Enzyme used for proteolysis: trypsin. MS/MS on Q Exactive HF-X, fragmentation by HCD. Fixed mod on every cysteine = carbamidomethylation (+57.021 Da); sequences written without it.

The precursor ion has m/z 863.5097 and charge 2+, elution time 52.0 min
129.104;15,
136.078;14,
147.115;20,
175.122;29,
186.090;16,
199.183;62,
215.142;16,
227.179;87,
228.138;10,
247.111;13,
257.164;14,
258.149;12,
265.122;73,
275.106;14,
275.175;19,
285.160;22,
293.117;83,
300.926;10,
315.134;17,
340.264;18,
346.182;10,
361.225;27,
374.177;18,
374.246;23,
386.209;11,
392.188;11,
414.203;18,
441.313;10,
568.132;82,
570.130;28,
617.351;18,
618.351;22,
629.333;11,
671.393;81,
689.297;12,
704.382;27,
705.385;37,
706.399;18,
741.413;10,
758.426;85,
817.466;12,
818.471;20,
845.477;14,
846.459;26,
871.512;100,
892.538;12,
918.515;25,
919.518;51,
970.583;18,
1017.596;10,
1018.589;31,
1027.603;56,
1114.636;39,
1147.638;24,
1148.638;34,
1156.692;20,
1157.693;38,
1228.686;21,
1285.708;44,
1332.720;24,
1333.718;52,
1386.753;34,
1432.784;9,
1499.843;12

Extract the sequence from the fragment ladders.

The precursor's neutral mass is 1725.005 Da, given m/z 863.5097 and charge 2+.

Series: y; read from: C-terminus; start: water plus a proton (19.018):
y1 175.122: +156.104 = R
y3 361.225: +186.103 = a gap that fits S + V (order open)
y? 671.393: +310.168 = a gap of unknown composition
y? 758.426: +87.033 = S
y? 871.512: +113.086 = L/I
y? 970.583: +99.071 = V
y? 1027.603: +57.020 = G
y? 1114.636: +87.033 = S
y? 1228.686: +114.050 = N
y? 1285.708: +57.022 = G
y? 1386.753: +101.045 = T
y? 1499.843: +113.090 = L/I
Going from the last y ion to the whole peptide (MH+): 226.17 = a mass that would fit L/I + L/I

The b-ion series, read from the N-terminus, with a start of 1.007 (one proton):
b2 227.179: +226.172 = a mass that would fit L/I + L/I
b3 340.264: +113.085 = L/I
b4 441.313: +101.049 = T

These singly charged ions give only part of the sequence: [226.172]LTGNSGVLS[310.168][186.103]R. Any L could be I.

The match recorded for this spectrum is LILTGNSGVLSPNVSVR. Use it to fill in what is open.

Gap 226.172 -> LI (226.168)
Gap 310.168 -> PNV (310.164)
Gap 186.103 -> SV (186.100)
The peptide's calculated mass is 1724.978 Da.

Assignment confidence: 99%
Peak annotations:
- 175.122: y1
- 199.183: a2
- 215.142: int LT
- 227.179: b2
- 257.164: y2-17
- 340.264: b3
- 361.225: y3
- 386.209: int LTGN
- 441.313: b4
- 671.393: y6
- 741.413: y15-18^2
- 758.426: y7
- 871.512: y8
- 970.583: y9
- 1027.603: y10
- 1114.636: y11
- 1228.686: y12
- 1285.708: y13
- 1386.753: y14
- 1499.843: y15
Probably mixed in: EYVGQEVTLSGWVQK (2+, m/z 861.95): y1 147.115, y2 275.175, b2 293.117, y3 374.246, b3 392.188, y5 617.351, y6 704.382, y7 817.466, y8 918.515